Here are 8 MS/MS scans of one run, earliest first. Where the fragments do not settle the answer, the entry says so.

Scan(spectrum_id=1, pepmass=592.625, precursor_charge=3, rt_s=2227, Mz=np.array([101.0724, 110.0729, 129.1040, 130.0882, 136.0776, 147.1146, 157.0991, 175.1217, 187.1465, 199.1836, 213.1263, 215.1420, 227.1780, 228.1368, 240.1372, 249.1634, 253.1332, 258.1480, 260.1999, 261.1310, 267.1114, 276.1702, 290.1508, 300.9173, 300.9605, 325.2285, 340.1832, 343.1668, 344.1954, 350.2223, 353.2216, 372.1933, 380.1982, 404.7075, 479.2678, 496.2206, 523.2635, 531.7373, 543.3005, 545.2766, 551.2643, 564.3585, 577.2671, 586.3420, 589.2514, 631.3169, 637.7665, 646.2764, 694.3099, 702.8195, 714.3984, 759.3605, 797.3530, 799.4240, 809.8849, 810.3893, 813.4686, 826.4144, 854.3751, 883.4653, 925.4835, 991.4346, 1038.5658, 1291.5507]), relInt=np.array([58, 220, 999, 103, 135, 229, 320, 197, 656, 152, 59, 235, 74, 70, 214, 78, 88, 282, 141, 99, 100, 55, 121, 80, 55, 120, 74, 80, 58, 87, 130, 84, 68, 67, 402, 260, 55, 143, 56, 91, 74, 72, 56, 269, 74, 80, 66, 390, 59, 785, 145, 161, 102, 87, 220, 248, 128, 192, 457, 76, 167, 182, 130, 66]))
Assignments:
175.1217,y1
290.1508,y2
577.2671,y5
797.3530,y7
854.3751,y8
991.4346,y9
496.2206,y9++
531.7373,y10++
589.2514,y11++
1291.5507,y12
646.2764,y12++
702.8195,y13++
759.3605,y14++
809.8849,y15++
157.0991,b2
258.1480,b3
637.7665,y12-NH3++
694.3099,y13-NH3++
240.1372,b3-H2O
353.2216,b4-H2O
129.1040,a2
187.1465,internal-TI-CO
199.1836,internal-II-CO
215.1420,internal-TI
227.1780,internal-II
228.1368,internal-IN
343.1668,internal-IND
110.0729,imm. H
136.0776,imm. Y
810.3893,y15++ 13C
Best hit: GVTIINDAHGGYTGEDR via the M+1 peak
Estimated confidence: confident, 99%

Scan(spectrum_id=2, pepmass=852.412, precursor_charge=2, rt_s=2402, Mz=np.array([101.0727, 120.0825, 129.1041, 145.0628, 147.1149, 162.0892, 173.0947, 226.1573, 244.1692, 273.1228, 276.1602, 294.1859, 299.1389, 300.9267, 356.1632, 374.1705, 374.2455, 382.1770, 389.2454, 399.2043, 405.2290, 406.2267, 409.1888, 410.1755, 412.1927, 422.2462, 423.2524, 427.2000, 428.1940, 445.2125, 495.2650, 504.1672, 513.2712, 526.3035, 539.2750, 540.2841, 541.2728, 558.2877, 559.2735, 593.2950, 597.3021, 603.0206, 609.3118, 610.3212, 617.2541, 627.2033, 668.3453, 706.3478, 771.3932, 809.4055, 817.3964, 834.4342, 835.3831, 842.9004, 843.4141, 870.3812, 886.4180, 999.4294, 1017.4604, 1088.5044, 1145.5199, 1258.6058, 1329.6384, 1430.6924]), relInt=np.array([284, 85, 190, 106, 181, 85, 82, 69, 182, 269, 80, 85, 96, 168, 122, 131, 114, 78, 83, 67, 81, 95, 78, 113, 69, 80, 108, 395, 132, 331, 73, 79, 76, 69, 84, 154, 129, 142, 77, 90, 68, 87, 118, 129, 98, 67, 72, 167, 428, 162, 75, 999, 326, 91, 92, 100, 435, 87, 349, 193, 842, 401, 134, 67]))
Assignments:
147.1149,y1
276.1602,y2
389.2454,y3
526.3035,y4
771.3932,y7
886.4180,y8
1017.4604,y9
1088.5044,y10
1145.5199,y11
1258.6058,y12
1329.6384,y13
1430.6924,y14
145.0628,b2
273.1228,b3
374.1705,b4
445.2125,b5
558.2877,b6
817.3964,b9
129.1041,y1-H2O
356.1632,b4-H2O
427.2000,b5-H2O
540.2841,b6-H2O
541.2728,b6-NH3
597.3021,b7-H2O
668.3453,b8-H2O
842.9004,parent-H2O++
173.0947,internal-TA
101.0727,imm. Q
Best hit: SGQTALGAMN(deam)GMGHIEK via the M+1 peak
Estimated confidence: fairly confident, 90%

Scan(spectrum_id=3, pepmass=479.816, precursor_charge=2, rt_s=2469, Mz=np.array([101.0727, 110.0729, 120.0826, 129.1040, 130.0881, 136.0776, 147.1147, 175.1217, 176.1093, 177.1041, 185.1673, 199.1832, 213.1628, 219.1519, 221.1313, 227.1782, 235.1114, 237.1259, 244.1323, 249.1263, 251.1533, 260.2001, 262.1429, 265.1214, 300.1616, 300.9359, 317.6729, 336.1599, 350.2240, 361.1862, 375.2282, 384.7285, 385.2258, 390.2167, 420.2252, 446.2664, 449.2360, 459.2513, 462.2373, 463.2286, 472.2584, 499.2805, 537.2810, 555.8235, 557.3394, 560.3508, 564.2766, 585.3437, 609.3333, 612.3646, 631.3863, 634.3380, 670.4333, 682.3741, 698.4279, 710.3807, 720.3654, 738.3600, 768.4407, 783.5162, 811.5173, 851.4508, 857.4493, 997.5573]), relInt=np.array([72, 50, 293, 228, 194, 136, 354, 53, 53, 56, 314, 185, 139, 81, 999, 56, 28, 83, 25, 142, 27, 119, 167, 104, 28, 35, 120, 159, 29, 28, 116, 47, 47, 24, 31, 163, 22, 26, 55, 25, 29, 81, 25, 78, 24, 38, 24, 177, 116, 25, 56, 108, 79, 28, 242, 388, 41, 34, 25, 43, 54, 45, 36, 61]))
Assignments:
147.1147,y1
260.2001,y2
385.2258,b3
472.2584,b4
585.3437,b5
698.4279,b6
811.5173,b7
129.1040,y1-H2O
130.0881,y1-NH3
783.5162,y7-H2O
670.4333,a6
Best hit: RIDSLIIK via the M+1 peak
Estimated confidence: confident, 98%

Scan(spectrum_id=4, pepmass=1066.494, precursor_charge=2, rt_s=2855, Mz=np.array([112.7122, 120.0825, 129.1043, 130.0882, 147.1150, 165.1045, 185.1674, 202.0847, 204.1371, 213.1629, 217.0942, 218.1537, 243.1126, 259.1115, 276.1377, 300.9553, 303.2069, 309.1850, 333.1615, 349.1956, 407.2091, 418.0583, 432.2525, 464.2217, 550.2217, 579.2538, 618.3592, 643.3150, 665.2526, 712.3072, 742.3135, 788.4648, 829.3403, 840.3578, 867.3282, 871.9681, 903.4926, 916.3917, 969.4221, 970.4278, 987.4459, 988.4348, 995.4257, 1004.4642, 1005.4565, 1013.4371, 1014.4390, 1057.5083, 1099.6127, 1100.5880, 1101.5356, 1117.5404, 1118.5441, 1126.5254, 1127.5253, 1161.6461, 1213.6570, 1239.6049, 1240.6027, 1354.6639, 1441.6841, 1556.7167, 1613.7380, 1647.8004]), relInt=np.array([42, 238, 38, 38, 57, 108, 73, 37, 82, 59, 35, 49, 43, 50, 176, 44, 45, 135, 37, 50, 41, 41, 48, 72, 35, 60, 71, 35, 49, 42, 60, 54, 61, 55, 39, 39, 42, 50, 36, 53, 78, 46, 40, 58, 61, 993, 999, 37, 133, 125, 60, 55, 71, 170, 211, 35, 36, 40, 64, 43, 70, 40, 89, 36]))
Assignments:
147.1150,y1
218.1537,y2
349.1956,y3
464.2217,y4
579.2538,y5
742.3135,y6
829.3403,y7
916.3917,y8
1013.4371,y9
1126.5254,y10
1239.6049,y11
276.1377,b2
333.1615,b3
1004.4642,b10
1117.5404,b11
129.1043,y1-H2O
130.0882,y1-NH3
995.4257,y9-H2O
259.1115,b2-NH3
987.4459,b10-NH3
243.1126,internal-QGG
550.2217,internal-PSSYD
665.2526,internal-PSSYDD
120.0825,imm. F
1014.4390,y9 13C
1118.5441,b11 13C
1127.5253,y10 13C
1240.6027,y11 13C
Best hit: FQGGQGDSNLLPSSYDDMAK via the M+2 peak
Estimated confidence: leaning, 80%
Close rivals: FQGGQGDSN(deam)LLPSSYDDMAK via the M+1 peak (doubtful, 20%)
The 1 Da shift has two readings: isotope or deamidation.

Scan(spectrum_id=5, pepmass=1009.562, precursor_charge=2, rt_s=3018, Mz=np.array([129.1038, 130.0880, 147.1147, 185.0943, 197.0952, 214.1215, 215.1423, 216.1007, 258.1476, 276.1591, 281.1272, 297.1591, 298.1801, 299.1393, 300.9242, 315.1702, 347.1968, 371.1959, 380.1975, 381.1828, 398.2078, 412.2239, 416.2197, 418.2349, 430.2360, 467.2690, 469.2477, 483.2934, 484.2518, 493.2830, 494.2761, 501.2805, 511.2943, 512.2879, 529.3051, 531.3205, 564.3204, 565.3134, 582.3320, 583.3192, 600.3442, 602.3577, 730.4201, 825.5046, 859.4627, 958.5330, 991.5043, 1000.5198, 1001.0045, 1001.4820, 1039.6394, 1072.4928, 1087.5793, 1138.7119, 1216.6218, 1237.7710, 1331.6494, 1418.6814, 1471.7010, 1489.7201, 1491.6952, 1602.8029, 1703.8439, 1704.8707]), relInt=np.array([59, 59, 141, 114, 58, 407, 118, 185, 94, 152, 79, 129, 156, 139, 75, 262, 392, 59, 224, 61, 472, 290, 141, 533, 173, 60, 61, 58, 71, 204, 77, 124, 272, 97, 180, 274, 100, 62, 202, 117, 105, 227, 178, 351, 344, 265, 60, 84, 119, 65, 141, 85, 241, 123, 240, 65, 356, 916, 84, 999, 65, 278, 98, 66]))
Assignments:
147.1147,y1
825.5046,y7
1039.6394,y9
1138.7119,y10
1237.7710,y11
129.1038,y1-H2O
130.0880,y1-NH3
215.1423,a2
Best hit: EIYNMEVVTIPTNRPIK via the M+1 peak
Estimated confidence: leaning, 75%
Close rivals: something unlisted (doubtful, 25%)

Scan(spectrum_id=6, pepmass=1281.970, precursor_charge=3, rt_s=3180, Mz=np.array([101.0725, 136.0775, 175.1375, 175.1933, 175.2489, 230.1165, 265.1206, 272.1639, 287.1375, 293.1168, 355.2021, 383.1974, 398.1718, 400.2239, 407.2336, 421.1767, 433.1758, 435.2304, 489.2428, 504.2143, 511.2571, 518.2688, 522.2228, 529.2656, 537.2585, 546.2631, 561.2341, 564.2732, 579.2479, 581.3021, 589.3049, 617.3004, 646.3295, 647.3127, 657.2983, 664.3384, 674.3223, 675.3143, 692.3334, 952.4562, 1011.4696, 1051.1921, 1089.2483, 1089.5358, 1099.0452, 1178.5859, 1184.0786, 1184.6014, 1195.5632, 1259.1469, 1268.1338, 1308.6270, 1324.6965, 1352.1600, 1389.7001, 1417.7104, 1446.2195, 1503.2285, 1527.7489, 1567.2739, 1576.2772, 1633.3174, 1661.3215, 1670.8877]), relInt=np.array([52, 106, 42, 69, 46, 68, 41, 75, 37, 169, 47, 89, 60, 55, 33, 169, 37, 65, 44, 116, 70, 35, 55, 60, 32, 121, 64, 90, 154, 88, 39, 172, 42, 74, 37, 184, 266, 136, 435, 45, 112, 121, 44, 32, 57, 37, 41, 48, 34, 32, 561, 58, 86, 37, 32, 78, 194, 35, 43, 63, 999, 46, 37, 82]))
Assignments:
537.2585,y5
1011.4696,y10
1099.0452,y22++
1184.0786,y24++
1268.1338,y26++
1324.6965,y27++
1417.7104,y29++
1446.2195,y30++
1527.7489,y31++
1576.2772,y32++
1661.3215,y34++
293.1168,b2
421.1767,b3
522.2228,b4
579.2479,b5
692.3334,b6
952.4562,b8
1195.5632,b11
1308.6270,b12
1259.1469,y26-H2O++
1567.2739,y32-H2O++
504.2143,b4-H2O
561.2341,b5-H2O
674.3223,b6-H2O
675.3143,b6-NH3
265.1206,a2
664.3384,a6
230.1165,internal-QT
272.1639,internal-TGL
287.1375,internal-QTG
400.2239,internal-QTGL
617.3004,internal-PYGGEI
101.0725,imm. Q
136.0775,imm. Y
Best hit: YEQTGLPYGGEIPAGLSTTATSLRPVGDNSTATSTSDK via the M+1 peak
Estimated confidence: fairly confident, 90%

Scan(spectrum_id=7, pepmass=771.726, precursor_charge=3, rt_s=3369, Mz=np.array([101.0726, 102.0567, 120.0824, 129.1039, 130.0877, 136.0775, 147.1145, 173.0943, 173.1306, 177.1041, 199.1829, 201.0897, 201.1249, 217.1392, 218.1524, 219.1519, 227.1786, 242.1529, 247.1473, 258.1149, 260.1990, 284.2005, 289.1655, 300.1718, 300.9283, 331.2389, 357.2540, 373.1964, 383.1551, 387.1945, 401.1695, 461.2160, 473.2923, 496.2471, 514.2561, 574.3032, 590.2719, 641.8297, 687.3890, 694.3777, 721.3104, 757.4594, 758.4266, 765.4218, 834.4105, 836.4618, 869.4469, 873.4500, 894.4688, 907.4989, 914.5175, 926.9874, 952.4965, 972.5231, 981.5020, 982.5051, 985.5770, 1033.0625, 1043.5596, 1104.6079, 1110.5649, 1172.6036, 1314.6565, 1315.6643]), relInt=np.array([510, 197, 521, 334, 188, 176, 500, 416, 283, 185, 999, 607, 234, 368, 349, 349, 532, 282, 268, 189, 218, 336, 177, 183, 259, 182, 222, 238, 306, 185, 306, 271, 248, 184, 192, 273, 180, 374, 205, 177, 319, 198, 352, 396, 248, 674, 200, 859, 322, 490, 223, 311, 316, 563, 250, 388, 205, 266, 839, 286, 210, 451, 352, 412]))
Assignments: none
Best hit: unidentified

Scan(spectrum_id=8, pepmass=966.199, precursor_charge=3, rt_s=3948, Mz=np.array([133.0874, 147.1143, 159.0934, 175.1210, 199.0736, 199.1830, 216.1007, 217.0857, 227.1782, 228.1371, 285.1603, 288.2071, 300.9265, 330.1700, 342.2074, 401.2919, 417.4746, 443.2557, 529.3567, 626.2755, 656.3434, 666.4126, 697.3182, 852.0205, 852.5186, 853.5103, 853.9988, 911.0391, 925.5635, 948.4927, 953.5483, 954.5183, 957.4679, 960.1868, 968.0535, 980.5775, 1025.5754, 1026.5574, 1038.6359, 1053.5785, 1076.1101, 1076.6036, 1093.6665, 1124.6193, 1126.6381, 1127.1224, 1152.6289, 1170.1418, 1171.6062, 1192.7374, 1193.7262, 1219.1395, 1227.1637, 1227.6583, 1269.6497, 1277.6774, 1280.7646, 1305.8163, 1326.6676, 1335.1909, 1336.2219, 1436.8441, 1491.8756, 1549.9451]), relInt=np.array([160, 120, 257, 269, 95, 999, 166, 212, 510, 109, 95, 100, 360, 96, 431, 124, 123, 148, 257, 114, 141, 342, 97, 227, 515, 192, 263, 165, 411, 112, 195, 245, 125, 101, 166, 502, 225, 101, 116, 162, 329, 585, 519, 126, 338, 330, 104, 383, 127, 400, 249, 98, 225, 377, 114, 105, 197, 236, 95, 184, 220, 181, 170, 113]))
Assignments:
175.1210,y1
288.2071,y2
401.2919,y3
529.3567,y4
666.4126,y5
852.5186,y7
980.5775,y8
1093.6665,y9
1192.7374,y10
1305.8163,y11
1491.8756,y12
853.9988,y14++
968.0535,y16++
1025.5754,y17++
1076.1101,y18++
1126.6381,y19++
1170.1418,y20++
1227.1637,y21++
1277.6774,y22++
1335.1909,y23++
227.1782,b2
342.2074,b3
443.2557,b4
1326.6676,y23-NH3++
199.1830,a2
960.1868,parent-NH3+++
199.0736,internal-DT-H2O
216.1007,internal-TN
217.0857,internal-DT
330.1700,internal-LDT
159.0934,imm. W
1076.6036,y18++ 13C
1227.6583,y21++ 13C
Best hit: LLDTNSTTDDISQWLVIQSVHQLIR via the M+1 peak
Estimated confidence: fairly confident, 90%

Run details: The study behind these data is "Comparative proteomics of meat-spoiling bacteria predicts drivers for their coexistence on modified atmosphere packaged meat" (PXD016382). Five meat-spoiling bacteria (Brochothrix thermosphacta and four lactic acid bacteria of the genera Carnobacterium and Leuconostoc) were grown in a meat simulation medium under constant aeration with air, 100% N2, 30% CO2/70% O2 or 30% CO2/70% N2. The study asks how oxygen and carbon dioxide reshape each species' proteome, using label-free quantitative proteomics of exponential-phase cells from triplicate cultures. Experimental condition: material: bacterial cells; medium: meat simulation medium; time: exponential growth phase. Proteolytic enzyme: trypsin. Instrument: Q Exactive HF-X; fragmentation: HCD.